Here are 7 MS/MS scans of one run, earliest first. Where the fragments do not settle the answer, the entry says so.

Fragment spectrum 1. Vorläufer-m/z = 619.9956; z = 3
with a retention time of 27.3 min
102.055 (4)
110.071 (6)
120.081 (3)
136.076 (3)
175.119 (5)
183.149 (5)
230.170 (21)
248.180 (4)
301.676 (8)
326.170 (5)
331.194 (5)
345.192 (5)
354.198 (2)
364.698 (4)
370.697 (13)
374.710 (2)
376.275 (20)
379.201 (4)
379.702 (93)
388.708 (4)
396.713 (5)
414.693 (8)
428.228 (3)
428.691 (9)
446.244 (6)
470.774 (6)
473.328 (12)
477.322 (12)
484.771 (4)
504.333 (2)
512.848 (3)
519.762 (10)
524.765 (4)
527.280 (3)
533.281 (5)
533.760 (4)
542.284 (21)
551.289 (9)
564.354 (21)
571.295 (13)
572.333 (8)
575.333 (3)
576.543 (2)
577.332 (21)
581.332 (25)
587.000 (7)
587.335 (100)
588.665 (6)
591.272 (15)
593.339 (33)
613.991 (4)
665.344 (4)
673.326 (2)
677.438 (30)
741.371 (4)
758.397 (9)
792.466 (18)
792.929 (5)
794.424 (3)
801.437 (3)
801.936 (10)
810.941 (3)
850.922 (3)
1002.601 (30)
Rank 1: [+229.1629]-TDRSS[+79.9663]PIDLSTK[+229.1629] [98%]
Fragment matches:
102.055 (4) = ?
110.071 (6) = ?
120.081 (3) = ?
136.076 (3) = ?
175.119 (5) = ?
183.149 (5) = ?
230.170 (21) = tag ion
248.180 (4) = ?
301.676 (8) = b3^2
326.170 (5) = int PID
331.194 (5) = ?
345.192 (5) = b4^2
354.198 (2) = ?
364.698 (4) = ?
370.697 (13) = ?
374.710 (2) = ?
376.275 (20) = y1
379.201 (4) = ?
379.702 (93) = b5-H3PO4^2
388.708 (4) = ?
396.713 (5) = ?
414.693 (8) = ?
428.228 (3) = ?
428.691 (9) = b5^2
446.244 (6) = b2
470.774 (6) = ?
473.328 (12) = ?
477.322 (12) = y2
484.771 (4) = b7-H3PO4^2
504.333 (2) = ?
512.848 (3) = ?
519.762 (10) = ?
524.765 (4) = ?
527.280 (3) = ?
533.281 (5) = ?
533.760 (4) = b7^2
542.284 (21) = b8-H3PO4^2
551.289 (9) = ?
564.354 (21) = y3
571.295 (13) = ?
572.333 (8) = ?
575.333 (3) = ?
576.543 (2) = ?
577.332 (21) = ?
581.332 (25) = ?
587.000 (7) = ?
587.335 (100) = precursor-H3PO4^3
588.665 (6) = ?
591.272 (15) = b8^2
593.339 (33) = ?
613.991 (4) = precursor-H2O^3
665.344 (4) = ?
673.326 (2) = ?
677.438 (30) = y4
741.371 (4) = ?
758.397 (9) = b5-H3PO4
792.466 (18) = y5
792.929 (5) = ?
794.424 (3) = ?
801.437 (3) = ?
801.936 (10) = ?
810.941 (3) = ?
850.922 (3) = ?
1002.601 (30) = y7

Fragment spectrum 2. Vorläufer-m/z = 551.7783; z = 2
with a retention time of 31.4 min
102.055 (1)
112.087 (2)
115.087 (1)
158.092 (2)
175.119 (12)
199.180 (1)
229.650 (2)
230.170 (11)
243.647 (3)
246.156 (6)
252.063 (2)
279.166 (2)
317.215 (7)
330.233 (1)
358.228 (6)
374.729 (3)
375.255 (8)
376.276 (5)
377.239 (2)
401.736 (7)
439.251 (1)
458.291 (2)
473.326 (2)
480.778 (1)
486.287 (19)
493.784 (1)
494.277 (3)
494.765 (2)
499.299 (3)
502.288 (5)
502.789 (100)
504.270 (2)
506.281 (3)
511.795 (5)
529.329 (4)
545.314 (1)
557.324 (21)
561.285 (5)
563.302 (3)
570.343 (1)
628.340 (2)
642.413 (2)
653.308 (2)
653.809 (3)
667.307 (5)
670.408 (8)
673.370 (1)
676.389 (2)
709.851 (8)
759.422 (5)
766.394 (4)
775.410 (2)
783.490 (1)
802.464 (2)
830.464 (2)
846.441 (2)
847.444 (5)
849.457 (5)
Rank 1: [+229.1629]-FEGLT[+79.9663]AR [99%]
Fragment matches:
102.055 (1) = immonium E
112.087 (2) = immonium R-NH3
115.087 (1) = ?
158.092 (2) = y1-NH3
175.119 (12) = y1
199.180 (1) = ?
229.650 (2) = ?
230.170 (11) = tag ion
243.647 (3) = ?
246.156 (6) = y2
252.063 (2) = ?
279.166 (2) = ?
317.215 (7) = ?
330.233 (1) = ?
358.228 (6) = ?
374.729 (3) = ?
375.255 (8) = ?
376.276 (5) = ?
377.239 (2) = b1
401.736 (7) = ?
439.251 (1) = ?
458.291 (2) = ?
473.326 (2) = ?
480.778 (1) = ?
486.287 (19) = ?
493.784 (1) = ?
494.277 (3) = ?
494.765 (2) = ?
499.299 (3) = y5-H3PO4
502.288 (5) = ?
502.789 (100) = precursor-H3PO4^2
504.270 (2) = ?
506.281 (3) = b2
511.795 (5) = ?
529.329 (4) = ?
545.314 (1) = ?
557.324 (21) = ?
561.285 (5) = ?
563.302 (3) = b3
570.343 (1) = ?
628.340 (2) = y6-H3PO4
642.413 (2) = ?
653.308 (2) = ?
653.809 (3) = ?
667.307 (5) = ?
670.408 (8) = ?
673.370 (1) = ?
676.389 (2) = b4
709.851 (8) = ?
759.422 (5) = b5-H3PO4
766.394 (4) = ?
775.410 (2) = ?
783.490 (1) = ?
802.464 (2) = ?
830.464 (2) = b6-H3PO4
846.441 (2) = ?
847.444 (5) = ?
849.457 (5) = ?

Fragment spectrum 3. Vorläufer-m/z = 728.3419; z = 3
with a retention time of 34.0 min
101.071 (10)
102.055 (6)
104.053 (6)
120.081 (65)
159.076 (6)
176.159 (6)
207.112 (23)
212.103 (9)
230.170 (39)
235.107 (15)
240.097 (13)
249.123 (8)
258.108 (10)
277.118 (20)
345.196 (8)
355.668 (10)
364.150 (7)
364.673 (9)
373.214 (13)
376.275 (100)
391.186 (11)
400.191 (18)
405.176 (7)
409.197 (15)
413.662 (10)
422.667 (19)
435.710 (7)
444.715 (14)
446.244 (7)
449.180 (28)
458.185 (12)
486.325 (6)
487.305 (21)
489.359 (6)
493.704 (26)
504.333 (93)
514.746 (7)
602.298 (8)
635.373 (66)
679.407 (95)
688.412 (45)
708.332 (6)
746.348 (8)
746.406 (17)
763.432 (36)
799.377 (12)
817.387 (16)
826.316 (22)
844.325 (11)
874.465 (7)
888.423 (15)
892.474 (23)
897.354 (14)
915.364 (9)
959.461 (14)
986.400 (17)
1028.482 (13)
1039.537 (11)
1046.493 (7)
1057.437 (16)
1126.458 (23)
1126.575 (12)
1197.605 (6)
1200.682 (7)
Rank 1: [+229.1629]-DTS[+79.9663]SGSAAASFEQMQK[+229.1629] [55%]; else [+229.1629]-DTSS[+79.9663]GSAAASFEQMQK[+229.1629] [40%]
The doubt is over which residue is modified.
Fragment matches, assuming the first:
101.071 (10) = immonium Q
102.055 (6) = immonium E
104.053 (6) = immonium M
120.081 (65) = immonium F
159.076 (6) = int SA
176.159 (6) = ?
207.112 (23) = int SF-CO
212.103 (9) = ?
230.170 (39) = tag ion
235.107 (15) = int SF
240.097 (13) = int EQ-H2O
249.123 (8) = int FE-CO
258.108 (10) = int EQ
277.118 (20) = int FE
345.196 (8) = b1
355.668 (10) = ?
364.150 (7) = int SFE
364.673 (9) = ?
373.214 (13) = ?
376.275 (100) = y1
391.186 (11) = ?
400.191 (18) = ?
405.176 (7) = int FEQ
409.197 (15) = ?
413.662 (10) = ?
422.667 (19) = ?
435.710 (7) = ?
444.715 (14) = ?
446.244 (7) = b2
449.180 (28) = ?
458.185 (12) = ?
486.325 (6) = y2-H2O
487.305 (21) = y2-NH3
489.359 (6) = ?
493.704 (26) = ?
504.333 (93) = y2
514.746 (7) = ?
602.298 (8) = b4-H3PO4
635.373 (66) = y3
679.407 (95) = ?
688.412 (45) = ?
708.332 (6) = ?
746.348 (8) = b6-H3PO4
746.406 (17) = y4-NH3
763.432 (36) = y4
799.377 (12) = ?
817.387 (16) = b7-H3PO4
826.316 (22) = b6-H2O
844.325 (11) = b6
874.465 (7) = y5-H2O
888.423 (15) = b8-H3PO4
892.474 (23) = y5
897.354 (14) = b7-H2O
915.364 (9) = b7
959.461 (14) = b9-H3PO4
986.400 (17) = b8
1028.482 (13) = ?
1039.537 (11) = y6
1046.493 (7) = b10-H3PO4
1057.437 (16) = b9
1126.458 (23) = b10-H2O
1126.575 (12) = y7
1197.605 (6) = y8
1200.682 (7) = ?

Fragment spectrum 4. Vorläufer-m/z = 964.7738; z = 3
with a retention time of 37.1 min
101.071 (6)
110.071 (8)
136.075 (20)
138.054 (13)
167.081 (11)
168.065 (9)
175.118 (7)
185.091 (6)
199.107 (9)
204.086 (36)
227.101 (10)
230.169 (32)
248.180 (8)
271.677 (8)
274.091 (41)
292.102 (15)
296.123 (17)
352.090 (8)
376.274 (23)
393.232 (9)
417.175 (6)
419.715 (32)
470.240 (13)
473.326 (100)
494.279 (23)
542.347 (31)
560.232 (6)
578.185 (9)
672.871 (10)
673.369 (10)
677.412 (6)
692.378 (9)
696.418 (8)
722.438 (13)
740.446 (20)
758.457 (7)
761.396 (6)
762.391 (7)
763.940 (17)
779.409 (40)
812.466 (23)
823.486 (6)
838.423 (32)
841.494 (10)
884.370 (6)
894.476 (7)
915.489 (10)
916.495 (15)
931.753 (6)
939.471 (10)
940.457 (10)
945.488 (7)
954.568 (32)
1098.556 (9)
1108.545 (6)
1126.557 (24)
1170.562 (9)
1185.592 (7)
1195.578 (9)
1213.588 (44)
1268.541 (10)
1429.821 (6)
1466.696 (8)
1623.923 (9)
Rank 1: [+229.1629]-YTPTSPSYSPSS[+79.9663]PEYTPTS[+79.9663]PK[+229.1629] [75%]; else [+229.1629]-YTPTSPSYSPS[+79.9663]SPEYTPTS[+79.9663]PK[+229.1629] [15%]; else [+229.1629]-YTPTSPSYSPSSPEY[+79.9663]TPTS[+79.9663]PK[+229.1629] [5%]
The doubt is over which residue is modified.
Fragment matches, assuming the first:
101.071 (6) = ?
110.071 (8) = ?
136.075 (20) = immonium Y
138.054 (13) = ?
167.081 (11) = int SP-H2O
168.065 (9) = ?
175.118 (7) = ?
185.091 (6) = int SP
199.107 (9) = int TP
204.086 (36) = ?
227.101 (10) = int PE
230.169 (32) = tag ion
248.180 (8) = ?
271.677 (8) = y3-H3PO4^2
274.091 (41) = ?
292.102 (15) = ?
296.123 (17) = ?
352.090 (8) = int PSS[+79.9663]
376.274 (23) = y1
393.232 (9) = b1
417.175 (6) = ?
419.715 (32) = y5^2
470.240 (13) = y6^2
473.326 (100) = y2
494.279 (23) = b2
542.347 (31) = y3-H3PO4
560.232 (6) = ?
578.185 (9) = int PSS[+79.9663]PE
672.871 (10) = ?
673.369 (10) = ?
677.412 (6) = ?
692.378 (9) = b4
696.418 (8) = ?
722.438 (13) = ?
740.446 (20) = y5-H3PO4
758.457 (7) = ?
761.396 (6) = b5-H2O
762.391 (7) = ?
763.940 (17) = ?
779.409 (40) = b5
812.466 (23) = ?
823.486 (6) = ?
838.423 (32) = y5
841.494 (10) = y6-H3PO4
884.370 (6) = ?
894.476 (7) = ?
915.489 (10) = ?
916.495 (15) = ?
931.753 (6) = ?
939.471 (10) = y6
940.457 (10) = ?
945.488 (7) = b7-H2O
954.568 (32) = ?
1098.556 (9) = a8
1108.545 (6) = b8-H2O
1126.557 (24) = b8
1170.562 (9) = ?
1185.592 (7) = a9
1195.578 (9) = b9-H2O
1213.588 (44) = b9
1268.541 (10) = ?
1429.821 (6) = ?
1466.696 (8) = b12-H3PO4
1623.923 (9) = ?

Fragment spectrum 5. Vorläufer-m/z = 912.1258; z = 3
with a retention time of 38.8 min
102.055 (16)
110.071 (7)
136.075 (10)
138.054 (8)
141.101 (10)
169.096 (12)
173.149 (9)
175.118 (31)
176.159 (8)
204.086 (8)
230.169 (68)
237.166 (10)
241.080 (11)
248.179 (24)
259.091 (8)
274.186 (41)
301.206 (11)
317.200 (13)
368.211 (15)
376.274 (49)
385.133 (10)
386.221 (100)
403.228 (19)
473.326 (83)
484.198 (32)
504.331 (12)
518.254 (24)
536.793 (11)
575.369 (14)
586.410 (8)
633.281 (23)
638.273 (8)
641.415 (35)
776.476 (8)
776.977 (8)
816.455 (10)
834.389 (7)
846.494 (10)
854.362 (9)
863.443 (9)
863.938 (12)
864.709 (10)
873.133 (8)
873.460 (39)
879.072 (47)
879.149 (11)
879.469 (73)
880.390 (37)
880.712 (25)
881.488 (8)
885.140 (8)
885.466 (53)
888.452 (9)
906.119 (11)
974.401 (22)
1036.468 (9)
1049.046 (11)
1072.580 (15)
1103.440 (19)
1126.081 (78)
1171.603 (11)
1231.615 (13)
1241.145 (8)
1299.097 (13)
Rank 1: [+229.1629]-SS[+79.9663]PGPVIVIK[+229.1629]DEPEDDDEVR [99%]
Fragment matches:
102.055 (16) = immonium E
110.071 (7) = ?
136.075 (10) = ?
138.054 (8) = ?
141.101 (10) = ?
169.096 (12) = ?
173.149 (9) = ?
175.118 (31) = y1
176.159 (8) = ?
204.086 (8) = ?
230.169 (68) = tag ion
237.166 (10) = ?
241.080 (11) = ?
248.179 (24) = ?
259.091 (8) = ?
274.186 (41) = y2
301.206 (11) = ?
317.200 (13) = b1
368.211 (15) = ?
376.274 (49) = ?
385.133 (10) = ?
386.221 (100) = b2-H3PO4
403.228 (19) = y3
473.326 (83) = ?
484.198 (32) = b2
504.331 (12) = ?
518.254 (24) = y4
536.793 (11) = ?
575.369 (14) = ?
586.410 (8) = ?
633.281 (23) = y5
638.273 (8) = b4
641.415 (35) = ?
776.476 (8) = ?
776.977 (8) = ?
816.455 (10) = b11^2
834.389 (7) = b6
846.494 (10) = ?
854.362 (9) = ?
863.443 (9) = ?
863.938 (12) = ?
864.709 (10) = ?
873.133 (8) = ?
873.460 (39) = ?
879.072 (47) = ?
879.149 (11) = ?
879.469 (73) = precursor-H3PO4^3
880.390 (37) = ?
880.712 (25) = ?
881.488 (8) = ?
885.140 (8) = ?
885.466 (53) = ?
888.452 (9) = ?
906.119 (11) = precursor-H2O^3
974.401 (22) = y8
1036.468 (9) = ?
1049.046 (11) = y16^2
1072.580 (15) = ?
1103.440 (19) = y9
1126.081 (78) = y18^2
1171.603 (11) = ?
1231.615 (13) = ?
1241.145 (8) = ?
1299.097 (13) = ?

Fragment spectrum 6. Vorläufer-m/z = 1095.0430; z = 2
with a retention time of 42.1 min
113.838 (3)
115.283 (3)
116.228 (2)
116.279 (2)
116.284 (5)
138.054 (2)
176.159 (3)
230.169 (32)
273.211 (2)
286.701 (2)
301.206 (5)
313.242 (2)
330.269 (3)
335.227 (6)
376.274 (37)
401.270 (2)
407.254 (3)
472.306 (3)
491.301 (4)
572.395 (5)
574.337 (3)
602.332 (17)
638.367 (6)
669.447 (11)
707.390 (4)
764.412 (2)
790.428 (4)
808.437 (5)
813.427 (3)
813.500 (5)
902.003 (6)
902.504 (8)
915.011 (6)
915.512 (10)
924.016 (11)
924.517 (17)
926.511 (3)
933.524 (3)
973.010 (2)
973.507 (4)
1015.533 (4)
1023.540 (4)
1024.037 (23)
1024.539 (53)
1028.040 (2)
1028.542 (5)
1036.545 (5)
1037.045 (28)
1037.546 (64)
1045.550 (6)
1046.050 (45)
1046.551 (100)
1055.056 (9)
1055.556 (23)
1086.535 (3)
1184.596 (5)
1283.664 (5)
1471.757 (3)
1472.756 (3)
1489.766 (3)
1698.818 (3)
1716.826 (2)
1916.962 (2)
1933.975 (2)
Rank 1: [+42.0106]-SDK[+229.1629]PNLEEVTS[+79.9663]FDK[+229.1629] [90%]; else [+42.0106]-SDK[+229.1629]PNLEEVT[+79.9663]SFDK[+229.1629] [10%]
The doubt is over which residue is modified.
Fragment matches, assuming the first:
113.838 (3) = ?
115.283 (3) = ?
116.228 (2) = ?
116.279 (2) = ?
116.284 (5) = ?
138.054 (2) = ?
176.159 (3) = ?
230.169 (32) = tag ion
273.211 (2) = ?
286.701 (2) = ?
301.206 (5) = ?
313.242 (2) = ?
330.269 (3) = ?
335.227 (6) = ?
376.274 (37) = y1
401.270 (2) = ?
407.254 (3) = ?
472.306 (3) = ?
491.301 (4) = y2
572.395 (5) = ?
574.337 (3) = a3
602.332 (17) = b3
638.367 (6) = y3
669.447 (11) = ?
707.390 (4) = y4-H3PO4
764.412 (2) = ?
790.428 (4) = ?
808.437 (5) = y5-H3PO4
813.427 (3) = b5
813.500 (5) = ?
902.003 (6) = ?
902.504 (8) = ?
915.011 (6) = ?
915.512 (10) = ?
924.016 (11) = y12-H3PO4^2
924.517 (17) = y12-H3PO4^2 M+1
926.511 (3) = b6
933.524 (3) = ?
973.010 (2) = y12^2
973.507 (4) = y12^2 M+1
1015.533 (4) = ?
1023.540 (4) = ?
1024.037 (23) = ?
1024.539 (53) = ?
1028.040 (2) = ?
1028.542 (5) = ?
1036.545 (5) = y7-H3PO4
1037.045 (28) = ?
1037.546 (64) = b7-H2O
1045.550 (6) = ?
1046.050 (45) = precursor-H3PO4^2
1046.551 (100) = precursor-H3PO4^2 M+1
1055.056 (9) = ?
1055.556 (23) = b7
1086.535 (3) = precursor-NH3^2
1184.596 (5) = b8
1283.664 (5) = b9
1471.757 (3) = ?
1472.756 (3) = ?
1489.766 (3) = y11-H3PO4
1698.818 (3) = ?
1716.826 (2) = ?
1916.962 (2) = ?
1933.975 (2) = ?

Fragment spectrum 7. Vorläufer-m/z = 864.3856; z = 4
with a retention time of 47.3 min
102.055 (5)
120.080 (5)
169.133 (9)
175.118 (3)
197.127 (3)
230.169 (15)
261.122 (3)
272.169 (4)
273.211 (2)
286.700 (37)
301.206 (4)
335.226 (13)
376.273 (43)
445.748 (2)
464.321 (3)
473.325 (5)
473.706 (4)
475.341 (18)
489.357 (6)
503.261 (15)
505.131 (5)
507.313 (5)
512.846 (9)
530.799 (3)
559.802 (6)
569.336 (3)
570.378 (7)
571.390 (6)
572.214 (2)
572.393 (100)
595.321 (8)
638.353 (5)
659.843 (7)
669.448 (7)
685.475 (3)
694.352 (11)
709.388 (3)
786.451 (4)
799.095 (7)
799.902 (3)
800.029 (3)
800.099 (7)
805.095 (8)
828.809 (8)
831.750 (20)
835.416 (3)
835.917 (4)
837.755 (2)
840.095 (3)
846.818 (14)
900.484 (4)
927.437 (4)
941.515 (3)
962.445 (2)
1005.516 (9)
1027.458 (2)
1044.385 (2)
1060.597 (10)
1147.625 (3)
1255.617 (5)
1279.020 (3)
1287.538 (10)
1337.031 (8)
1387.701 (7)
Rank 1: [+229.1629]-RDEFLDLAES[+79.9663]PNASDS[+79.9663]EC[+57.0215]NDDIPVK[+229.1629] [60%]; else [+229.1629]-RDEFLDLAES[+79.9663]PNAS[+79.9663]DSEC[+57.0215]NDDIPVK[+229.1629] [35%]
The doubt is over which residue is modified.
Fragment matches, assuming the first:
102.055 (5) = immonium E
120.080 (5) = immonium F
169.133 (9) = int PV-CO
175.118 (3) = ?
197.127 (3) = int PV
230.169 (15) = tag ion
261.122 (3) = ?
272.169 (4) = ?
273.211 (2) = ?
286.700 (37) = y3^2
301.206 (4) = ?
335.226 (13) = ?
376.273 (43) = y1
445.748 (2) = b5^2
464.321 (3) = ?
473.325 (5) = ?
473.706 (4) = ?
475.341 (18) = y2
489.357 (6) = ?
503.261 (15) = b6^2
505.131 (5) = int C[+57.0215]NDD
507.313 (5) = ?
512.846 (9) = ?
530.799 (3) = ?
559.802 (6) = b7^2
569.336 (3) = ?
570.378 (7) = ?
571.390 (6) = ?
572.214 (2) = ?
572.393 (100) = y3
595.321 (8) = b8^2
638.353 (5) = ?
659.843 (7) = b9^2
669.448 (7) = ?
685.475 (3) = y4
694.352 (11) = b10-H3PO4^2
709.388 (3) = ?
786.451 (4) = ?
799.095 (7) = ?
799.902 (3) = b12-H3PO4^2
800.029 (3) = ?
800.099 (7) = ?
805.095 (8) = ?
828.809 (8) = ?
831.750 (20) = ?
835.416 (3) = b13-H3PO4^2
835.917 (4) = b13-H3PO4^2 M+1
837.755 (2) = ?
840.095 (3) = ?
846.818 (14) = ?
900.484 (4) = ?
927.437 (4) = ?
941.515 (3) = ?
962.445 (2) = ?
1005.516 (9) = b6
1027.458 (2) = ?
1044.385 (2) = ?
1060.597 (10) = ?
1147.625 (3) = ?
1255.617 (5) = ?
1279.020 (3) = b20-H3PO4^2
1287.538 (10) = ?
1337.031 (8) = ?
1387.701 (7) = b10-H3PO4

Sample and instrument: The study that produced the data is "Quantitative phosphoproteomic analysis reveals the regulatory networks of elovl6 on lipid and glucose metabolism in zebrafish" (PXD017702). Source organism: Danio rerio. Recorded for this sample: material: liver; extract: IMAC phosphopeptide enrichment; tmt mix: wild type and elovl6 knockout livers. Proteins were digested with trypsin. Fragmentation: HCD; instrument: Q Exactive Plus.